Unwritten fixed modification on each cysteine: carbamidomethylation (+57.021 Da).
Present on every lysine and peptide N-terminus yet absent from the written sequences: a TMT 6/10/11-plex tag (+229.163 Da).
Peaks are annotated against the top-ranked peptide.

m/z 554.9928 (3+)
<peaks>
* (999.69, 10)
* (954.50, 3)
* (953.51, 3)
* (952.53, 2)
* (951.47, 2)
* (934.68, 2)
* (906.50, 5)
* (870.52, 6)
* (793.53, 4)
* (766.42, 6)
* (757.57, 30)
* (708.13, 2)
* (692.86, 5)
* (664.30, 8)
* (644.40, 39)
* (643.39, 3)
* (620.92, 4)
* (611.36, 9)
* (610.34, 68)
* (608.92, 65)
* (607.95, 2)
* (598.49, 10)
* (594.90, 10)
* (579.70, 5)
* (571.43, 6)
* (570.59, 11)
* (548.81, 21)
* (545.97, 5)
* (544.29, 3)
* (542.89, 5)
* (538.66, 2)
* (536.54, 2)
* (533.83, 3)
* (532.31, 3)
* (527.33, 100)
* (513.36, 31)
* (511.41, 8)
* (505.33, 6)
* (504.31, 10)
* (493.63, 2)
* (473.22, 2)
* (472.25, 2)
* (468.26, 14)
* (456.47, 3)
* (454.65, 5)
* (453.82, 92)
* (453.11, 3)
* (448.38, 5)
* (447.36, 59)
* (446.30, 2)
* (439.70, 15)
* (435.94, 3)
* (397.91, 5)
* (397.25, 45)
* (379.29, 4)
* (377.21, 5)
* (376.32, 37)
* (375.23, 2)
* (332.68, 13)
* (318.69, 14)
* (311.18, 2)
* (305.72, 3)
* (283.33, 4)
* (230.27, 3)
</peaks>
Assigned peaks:
  332.68 b4²⁺
  376.32 y1
  377.21 y1+i
  397.25 b5²⁺
  435.94 y5²⁺
  447.36 y2
  448.38 y2+i
  453.82 b6²⁺
  468.26 b2
  527.33 b7²⁺
  598.49 y8²⁺
  608.92 b8²⁺
  610.34 y3
  611.36 y3+i
  644.40 b9²⁺
  664.30 b4
  757.57 y4
  793.53 b5
  870.52 y5
  906.50 b6
  999.69 y6
Ranking:
- THPVEIFYAK (confidence 0.99)
Mods: only the fixed ones | Chemical formula: C74[13C]8H125N15[15N]2O19 | Theoretical neutral mass: 1661.9547 Da | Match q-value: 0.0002 | From protein: RNA helicase (PAPYR_216, A0ABQ8UV61) | Residues: 678-687 | Organism: Paratrimastix pyriformis | Order not shown by the fragments: T1-H2, P3-V4

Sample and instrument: Species sampled: Paratrimastix pyriformis. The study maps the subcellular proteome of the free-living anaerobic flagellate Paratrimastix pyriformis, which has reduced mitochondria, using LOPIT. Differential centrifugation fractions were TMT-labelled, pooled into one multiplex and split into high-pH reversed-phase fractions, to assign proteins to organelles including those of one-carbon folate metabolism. Sample conditions: material: cells; tmt channels: differential centrifugation subcellular fractions (LOPIT). Proteolytic enzyme: trypsin. Note that the data were acquired on Orbitrap Fusion with CID fragmentation. The fragment scans are low resolution (about ±0.5 m/z).